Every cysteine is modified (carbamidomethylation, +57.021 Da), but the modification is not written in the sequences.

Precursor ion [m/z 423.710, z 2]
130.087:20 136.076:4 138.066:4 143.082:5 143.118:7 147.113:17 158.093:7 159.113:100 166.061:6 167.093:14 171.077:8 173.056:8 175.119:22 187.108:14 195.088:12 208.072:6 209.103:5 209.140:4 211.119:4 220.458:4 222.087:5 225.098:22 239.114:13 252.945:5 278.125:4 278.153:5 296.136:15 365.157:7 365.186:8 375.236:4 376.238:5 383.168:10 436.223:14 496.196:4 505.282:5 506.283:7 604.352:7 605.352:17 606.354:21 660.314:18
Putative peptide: SVSHASMK
Est. probability: 98%
Other contenders: none found
Modified residues: none | Backbone bonds with an ion: 5 of 7 | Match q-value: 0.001 | Source protein: Coagulation factor IX (F9, F6RFT9) | Residues: 182-189 | Species: Equus caballus | Measured neutral mass: 845.405 Da | Peptide ends: one end was not made by the enzyme
Peak assignments: 147.113 y1 +K, 278.153 y2 +M, 365.186 y3 +S, 436.223 y4 +A, 660.314 y6 +SH, 187.108 b2 +SV, 130.087 y1-NH3, 159.113 a2, 209.103 int. HA, 225.098 int. SH, 278.125 int. SHA-H2O, 296.136 int. SHA, 383.168 int. SHAS

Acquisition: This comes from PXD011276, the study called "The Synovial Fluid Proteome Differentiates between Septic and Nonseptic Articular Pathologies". The biological source of the sample is Equus caballus. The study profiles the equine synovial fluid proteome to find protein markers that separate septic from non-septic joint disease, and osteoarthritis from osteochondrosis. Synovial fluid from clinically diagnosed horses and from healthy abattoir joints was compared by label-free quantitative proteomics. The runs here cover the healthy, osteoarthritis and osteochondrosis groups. Digest: trypsin. MS/MS acquired on Q Exactive.